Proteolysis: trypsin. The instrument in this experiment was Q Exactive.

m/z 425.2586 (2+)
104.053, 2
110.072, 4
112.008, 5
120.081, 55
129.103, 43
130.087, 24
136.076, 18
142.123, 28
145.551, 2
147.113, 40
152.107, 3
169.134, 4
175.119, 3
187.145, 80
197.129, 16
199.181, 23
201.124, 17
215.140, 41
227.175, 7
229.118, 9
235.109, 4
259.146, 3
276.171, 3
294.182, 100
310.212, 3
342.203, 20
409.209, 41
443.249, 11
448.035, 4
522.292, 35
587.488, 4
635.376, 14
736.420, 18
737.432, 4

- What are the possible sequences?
  1. ITIIDFK (confident)

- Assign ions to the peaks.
  120.081 = Imm-F | 129.103 = y_1-H2O | 130.087 = y_1-NH3 | 147.113 = y_1 | 187.145 = a_2 | 197.129 = b_2-H2O | 199.181 = int. II-CO | 201.124 = int. ID-CO | 215.140 = b_2 | 227.175 = int. II | 229.118 = int. ID | 276.171 = y_2-H2O | 294.182 = y_2 | 310.212 = b_3-H2O | 342.203 = int. IID | 409.209 = y_3 | 443.249 = int. TIID | 522.292 = y_4 | 635.376 = y_5 | 736.420 = y_6

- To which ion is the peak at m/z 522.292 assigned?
  The peak at m/z 522.292 belongs to y_4, i.e. the last 4 residues (IDFK), charge 1+.